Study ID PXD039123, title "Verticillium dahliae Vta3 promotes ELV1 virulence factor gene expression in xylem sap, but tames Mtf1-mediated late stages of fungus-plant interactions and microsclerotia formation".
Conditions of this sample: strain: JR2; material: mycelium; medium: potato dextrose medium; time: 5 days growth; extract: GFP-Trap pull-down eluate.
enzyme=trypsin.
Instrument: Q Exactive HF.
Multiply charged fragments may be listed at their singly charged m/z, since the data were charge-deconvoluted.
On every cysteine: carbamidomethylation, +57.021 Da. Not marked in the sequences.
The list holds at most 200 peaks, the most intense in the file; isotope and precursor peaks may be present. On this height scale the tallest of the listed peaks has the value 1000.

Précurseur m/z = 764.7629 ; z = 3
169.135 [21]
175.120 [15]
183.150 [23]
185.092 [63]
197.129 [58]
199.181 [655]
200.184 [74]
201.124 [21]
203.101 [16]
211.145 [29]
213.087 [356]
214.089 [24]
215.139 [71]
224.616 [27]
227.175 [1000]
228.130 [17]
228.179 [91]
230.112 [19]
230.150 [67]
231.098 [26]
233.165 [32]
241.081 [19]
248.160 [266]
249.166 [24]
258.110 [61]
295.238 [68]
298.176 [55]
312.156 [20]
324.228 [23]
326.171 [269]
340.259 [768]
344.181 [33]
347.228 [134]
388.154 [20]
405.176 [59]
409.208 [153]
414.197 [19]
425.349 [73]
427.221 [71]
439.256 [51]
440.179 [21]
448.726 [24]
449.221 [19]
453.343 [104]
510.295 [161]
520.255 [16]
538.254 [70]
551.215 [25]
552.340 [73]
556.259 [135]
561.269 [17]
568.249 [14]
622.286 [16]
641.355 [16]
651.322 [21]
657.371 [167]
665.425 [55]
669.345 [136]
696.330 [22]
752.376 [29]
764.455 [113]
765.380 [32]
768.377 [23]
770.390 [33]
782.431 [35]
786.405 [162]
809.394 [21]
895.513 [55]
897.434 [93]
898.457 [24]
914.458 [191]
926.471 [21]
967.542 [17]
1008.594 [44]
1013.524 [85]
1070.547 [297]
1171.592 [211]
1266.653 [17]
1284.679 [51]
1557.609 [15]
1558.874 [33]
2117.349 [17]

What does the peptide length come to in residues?
The peptide has 20 residues.

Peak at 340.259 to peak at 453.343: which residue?
Difference 113.084, in line with leucine or isoleucine (L/I) (residue mass 113.084).

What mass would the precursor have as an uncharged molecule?
Taking the proton mass 1.00728 off the m/z and then multiplying by 3 gives 2291.267 Da.

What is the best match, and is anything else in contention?
LLLIPDITELTGVQEFYVTK (prob. 99%)

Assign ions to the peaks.
- 227.18: b2+
- 340.26: b3+
- 199.18: a2+
- 213.09: int. PD
- 1070.55: y9+
- 326.17: int. IPD
- 248.16: y2+
- 1171.59: y10+
- 914.46: y7+
- 657.37: y5+
- 786.41: y6+
- 510.30: y4+
- 669.35: int. PDITEL
- 556.26: int. PDITE
- 347.23: y3+
- 453.34: b4+
- 897.43: y7-NH3+
- 228.18: b2+ M+1
- 1013.52: y8+
- 200.18: a2+ M+1
- 425.35: a4+
- 215.14: int. IT
- 427.22: int. PDIT
- 230.15: y2-H2O+
- 185.09: int. PD-CO
- 258.11: int. QE
- 405.18: int. QEF
- 197.13: int. IT-H2O
- 665.43: b6+
- 1284.68: y11+
- 439.26: int. LIPD
- 1008.59: b9+
- 344.18: int. ITE
- 211.15: int. IP
- 231.10: int. TE
- 249.17: y2+ M+1
- 448.73: y7-H2O++
- 214.09: int. PD M+1
- 324.23: int. LIP
- 768.38: y6-H2O+
- 183.15: int. IP-CO
- 201.12: int. VT
- 440.18: int. EFY
- 230.11: int. QE-CO
- 449.22: y7-NH3++
- 414.20: int. GVQE
- 1266.65: y11-H2O+
- 203.10: int. TE-CO